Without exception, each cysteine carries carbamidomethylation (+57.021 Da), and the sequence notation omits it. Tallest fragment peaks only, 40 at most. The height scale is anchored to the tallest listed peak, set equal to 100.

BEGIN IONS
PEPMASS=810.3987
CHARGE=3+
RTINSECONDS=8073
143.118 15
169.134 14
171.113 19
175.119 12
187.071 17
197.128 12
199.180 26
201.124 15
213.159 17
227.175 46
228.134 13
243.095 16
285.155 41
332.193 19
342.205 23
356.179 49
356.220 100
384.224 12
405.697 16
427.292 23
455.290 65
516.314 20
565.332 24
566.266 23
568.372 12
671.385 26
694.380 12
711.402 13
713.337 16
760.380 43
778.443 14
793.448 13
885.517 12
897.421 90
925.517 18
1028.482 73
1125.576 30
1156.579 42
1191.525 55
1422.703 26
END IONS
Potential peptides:
* QLLNIEVGEEIYMSPFNYNR	fairly high, 90%
PTMs: none | Theoretical neutral mass: 2428.1733 Da | Precursor error: +0.4 ppm | Share of listed intensity explained: 29% | Cleavages seen: 8 of 19 | From protein: Arginine N-succinyltransferase (astA, Q6MRF7) | Location: 321-340
Interpreted peaks: 897.421 y7 | 1191.525 y9 | 1125.576 b10 | 565.332 b5-NH3 | 566.266 y4 | 342.205 int IEV | 405.697 y6++ | 713.337 y5 | 793.448 b7-NH3 | 711.402 b6 | 694.380 b6-NH3 | 175.119 y1

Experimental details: Sample conditions: organism: Bdellovibrio bacteriovorus; material: cells; extract: whole cell extract; method: Q Exactive, HCD, 120 min gradient. The peptides result from digestion with trypsin. The experiment used HCD for fragmentation.